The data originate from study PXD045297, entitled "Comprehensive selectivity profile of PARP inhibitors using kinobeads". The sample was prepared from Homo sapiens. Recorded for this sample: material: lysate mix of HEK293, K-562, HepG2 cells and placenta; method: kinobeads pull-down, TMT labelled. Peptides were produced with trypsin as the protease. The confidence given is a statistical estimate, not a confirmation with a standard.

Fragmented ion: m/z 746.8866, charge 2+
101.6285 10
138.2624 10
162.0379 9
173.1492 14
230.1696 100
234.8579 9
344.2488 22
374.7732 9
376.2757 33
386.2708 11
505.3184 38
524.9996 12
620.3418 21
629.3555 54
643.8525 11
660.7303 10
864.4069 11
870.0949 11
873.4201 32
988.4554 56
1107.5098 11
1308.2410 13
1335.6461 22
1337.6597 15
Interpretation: (tmt)-RGADEDDEK(tmt)
Confidence: 0.99
Elemental formula: C55[13C]8H103N15[15N]2O24; Theoretical neutral mass: 1491.7571 Da; Error: +1.0 ppm; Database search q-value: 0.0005; Source protein: Spliceosome associated factor 3, U4/U6 recycling protein (SART3, Q15020); Species: Homo sapiens; Precursor neutral mass: 1491.759 Da; Residues the ladder does not order: G2-D4, E5-D6
Peak annotations: {"230.1696": "intact tag", "376.2757": "y1", "386.2708": "b1", "505.3184": "y2", "620.3418": "y3", "629.3555": "b4", "864.4069": "y5", "873.4201": "b6", "988.4554": "b7", "1107.5098": "y8"}